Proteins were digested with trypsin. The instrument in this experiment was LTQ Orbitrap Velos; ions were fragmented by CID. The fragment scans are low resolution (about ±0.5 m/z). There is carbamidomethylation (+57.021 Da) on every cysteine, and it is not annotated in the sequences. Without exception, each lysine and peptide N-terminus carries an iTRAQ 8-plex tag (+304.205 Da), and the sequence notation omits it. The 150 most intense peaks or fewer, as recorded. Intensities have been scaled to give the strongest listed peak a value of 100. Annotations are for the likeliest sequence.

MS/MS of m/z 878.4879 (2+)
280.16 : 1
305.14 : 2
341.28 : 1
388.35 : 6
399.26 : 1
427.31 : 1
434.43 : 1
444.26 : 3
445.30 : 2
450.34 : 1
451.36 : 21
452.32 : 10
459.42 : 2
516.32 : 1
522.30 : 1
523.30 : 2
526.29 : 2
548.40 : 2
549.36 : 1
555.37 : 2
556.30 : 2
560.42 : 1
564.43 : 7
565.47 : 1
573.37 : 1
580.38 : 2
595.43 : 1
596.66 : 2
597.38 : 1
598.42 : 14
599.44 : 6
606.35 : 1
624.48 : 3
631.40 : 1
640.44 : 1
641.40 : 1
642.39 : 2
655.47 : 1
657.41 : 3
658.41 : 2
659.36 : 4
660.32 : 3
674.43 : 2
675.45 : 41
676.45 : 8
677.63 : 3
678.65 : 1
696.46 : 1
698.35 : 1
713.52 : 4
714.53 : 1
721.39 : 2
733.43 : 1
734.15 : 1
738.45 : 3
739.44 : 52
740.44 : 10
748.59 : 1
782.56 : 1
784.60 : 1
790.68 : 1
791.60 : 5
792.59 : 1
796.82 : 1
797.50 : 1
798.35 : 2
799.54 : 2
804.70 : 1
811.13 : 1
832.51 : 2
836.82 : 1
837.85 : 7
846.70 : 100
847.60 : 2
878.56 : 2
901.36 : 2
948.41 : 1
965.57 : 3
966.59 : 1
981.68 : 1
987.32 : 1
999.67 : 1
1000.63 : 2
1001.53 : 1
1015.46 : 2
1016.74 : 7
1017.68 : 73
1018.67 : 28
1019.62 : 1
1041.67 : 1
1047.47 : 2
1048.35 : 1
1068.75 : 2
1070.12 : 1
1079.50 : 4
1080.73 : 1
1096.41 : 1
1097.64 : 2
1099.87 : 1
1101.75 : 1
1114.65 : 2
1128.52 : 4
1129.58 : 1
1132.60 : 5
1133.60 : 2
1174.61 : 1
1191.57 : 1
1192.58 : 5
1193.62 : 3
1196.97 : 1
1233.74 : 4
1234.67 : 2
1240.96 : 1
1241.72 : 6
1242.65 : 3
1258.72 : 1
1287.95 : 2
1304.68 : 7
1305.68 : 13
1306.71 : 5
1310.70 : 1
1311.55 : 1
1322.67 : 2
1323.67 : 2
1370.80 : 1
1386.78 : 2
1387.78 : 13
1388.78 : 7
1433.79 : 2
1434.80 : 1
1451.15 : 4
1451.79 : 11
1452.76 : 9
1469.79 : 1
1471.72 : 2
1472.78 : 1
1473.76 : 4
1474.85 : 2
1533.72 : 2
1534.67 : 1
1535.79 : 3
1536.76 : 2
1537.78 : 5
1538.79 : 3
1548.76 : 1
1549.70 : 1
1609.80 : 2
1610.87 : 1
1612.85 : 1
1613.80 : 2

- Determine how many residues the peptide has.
  Residues: 10.

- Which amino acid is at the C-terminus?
  The residue is lysine (K).

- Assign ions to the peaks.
  451.36: y1+
452.32: b1+
564.43: y2+
565.47: y2+ isotope
624.48: b3+
721.39: b4-H2O+
739.44: b4+
740.44: b4+ isotope
791.60: y4+
792.59: y4+ isotope
965.57: b6+
966.59: b6+ isotope
1000.63: y6-NH3+
1001.53: y6-NH3+ isotope
1017.68: y6+
1018.67: y6+ isotope
1079.50: b7+
1132.60: y7+
1133.60: y7+ isotope
1192.58: b8+
1193.62: b8+ isotope
1233.74: y8+
1234.67: y8+ isotope
1304.68: y9+
1305.68: b9+
1306.71: b9+ isotope

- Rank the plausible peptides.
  {"M[Oxidation]ATDPENIIK": "high"}

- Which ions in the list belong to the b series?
  b1, b3, b4, b6, b7, b8 and b9.

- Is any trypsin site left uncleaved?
  It has none.

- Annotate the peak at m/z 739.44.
  What appears at m/z 739.44 is b4+, namely the first 4 residues (MATD), charge 1+.